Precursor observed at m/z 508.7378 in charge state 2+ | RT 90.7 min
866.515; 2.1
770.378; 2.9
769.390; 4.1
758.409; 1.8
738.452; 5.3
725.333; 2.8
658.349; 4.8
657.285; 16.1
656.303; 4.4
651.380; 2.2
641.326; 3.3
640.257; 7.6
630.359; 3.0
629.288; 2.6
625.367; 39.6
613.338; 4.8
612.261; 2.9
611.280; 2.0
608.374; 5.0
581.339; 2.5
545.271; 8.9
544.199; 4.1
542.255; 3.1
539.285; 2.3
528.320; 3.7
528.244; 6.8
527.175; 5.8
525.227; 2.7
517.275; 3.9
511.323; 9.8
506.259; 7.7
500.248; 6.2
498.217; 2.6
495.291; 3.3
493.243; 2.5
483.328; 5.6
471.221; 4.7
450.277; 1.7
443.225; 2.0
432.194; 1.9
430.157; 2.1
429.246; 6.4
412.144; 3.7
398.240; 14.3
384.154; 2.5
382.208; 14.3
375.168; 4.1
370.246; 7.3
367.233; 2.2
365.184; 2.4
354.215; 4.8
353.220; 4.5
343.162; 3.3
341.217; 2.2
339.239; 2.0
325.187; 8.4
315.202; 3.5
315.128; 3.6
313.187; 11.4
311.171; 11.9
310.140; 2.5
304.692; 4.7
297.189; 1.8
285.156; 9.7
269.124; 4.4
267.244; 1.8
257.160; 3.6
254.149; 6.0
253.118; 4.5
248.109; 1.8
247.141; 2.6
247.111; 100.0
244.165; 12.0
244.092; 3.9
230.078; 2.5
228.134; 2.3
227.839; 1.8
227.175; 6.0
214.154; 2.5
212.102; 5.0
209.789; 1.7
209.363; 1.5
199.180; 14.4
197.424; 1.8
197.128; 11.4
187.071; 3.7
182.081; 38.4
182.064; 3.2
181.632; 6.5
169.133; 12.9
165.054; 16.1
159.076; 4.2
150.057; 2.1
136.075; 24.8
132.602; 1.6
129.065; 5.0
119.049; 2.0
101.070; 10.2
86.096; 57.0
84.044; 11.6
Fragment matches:
247.111  y2
86.096  imm. L/I
657.285  b7
640.257  b7-NH3
527.175  b6-NH3
159.076  a2
544.199  b6
244.092  b3
412.144  b5-H2O
187.071  b2
315.128  b4
343.162  DNL internal
629.288  a7
341.217  NLI internal
430.157  b5
150.057  y1
What it could be:
#1 DAGADNLIPM (very high, 99%)
Formula: C42H69N11O16S
Calculated monoisotopic mass: 1015.4644 Da
Precursor error: -3.3 ppm
Matched intensity: 30%
Bond coverage: 8 of 9
Measured neutral mass: 1015.461 Da
Cleavage: one end was not made by the enzyme

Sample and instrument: Species sampled: Arabidopsis thaliana. Recorded for this sample: genotype: DCS1 overexpression (YFP tag); treatment: immunoprecipitation bait DCS1 (YFP tag). The proteins had been digested by trypsin. Instrument used: Orbitrap Fusion. Fragmentation used: HCD.